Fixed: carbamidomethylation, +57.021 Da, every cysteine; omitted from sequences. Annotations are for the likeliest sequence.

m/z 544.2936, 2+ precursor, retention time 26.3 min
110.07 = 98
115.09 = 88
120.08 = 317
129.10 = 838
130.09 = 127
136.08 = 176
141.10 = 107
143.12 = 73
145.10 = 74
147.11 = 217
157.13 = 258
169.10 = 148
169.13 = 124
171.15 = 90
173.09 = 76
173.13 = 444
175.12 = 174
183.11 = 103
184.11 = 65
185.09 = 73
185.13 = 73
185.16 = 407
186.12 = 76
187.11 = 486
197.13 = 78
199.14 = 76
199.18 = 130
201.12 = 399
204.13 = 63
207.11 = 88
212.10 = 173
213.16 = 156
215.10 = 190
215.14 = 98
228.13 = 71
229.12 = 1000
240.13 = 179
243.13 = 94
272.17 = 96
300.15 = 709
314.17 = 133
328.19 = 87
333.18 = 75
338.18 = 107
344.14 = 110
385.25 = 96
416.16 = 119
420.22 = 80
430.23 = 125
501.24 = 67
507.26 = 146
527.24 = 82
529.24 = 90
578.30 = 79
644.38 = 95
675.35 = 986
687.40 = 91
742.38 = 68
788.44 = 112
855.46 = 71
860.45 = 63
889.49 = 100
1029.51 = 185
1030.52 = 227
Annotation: y1-18 = 129.10; y1-17 = 130.09; y1 = 147.11; a2 = 201.12; b2 = 229.12; b3 = 300.15; y6(2+) = 338.18; internal PASC = 416.16; y3 = 420.22; y4 = 507.26; internal PASCL = 529.24; y5 = 578.30; y6 = 675.35
Candidates, best first:
#1 LDAIPASCLK [0.99]
Modifications: only the fixed ones; Formula: C47H82N12O15S; Monoisotopic mass: 1086.5743 Da; Precursor mass error: -1.5 ppm; Specificity: one end was not made by the enzyme; Order taken from the database: L1-D2, C8-L9

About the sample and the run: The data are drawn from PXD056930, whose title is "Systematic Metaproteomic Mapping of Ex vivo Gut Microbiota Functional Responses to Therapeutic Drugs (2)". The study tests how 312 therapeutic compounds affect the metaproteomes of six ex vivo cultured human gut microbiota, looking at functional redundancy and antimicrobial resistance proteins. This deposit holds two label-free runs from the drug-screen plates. Experimental condition: organism: human gut metagenome; material: feces (ex vivo cultured gut microbiota). Cleaved with trypsin. Peptides were fragmented with HCD and the spectra were recorded on Orbitrap Exploris 480.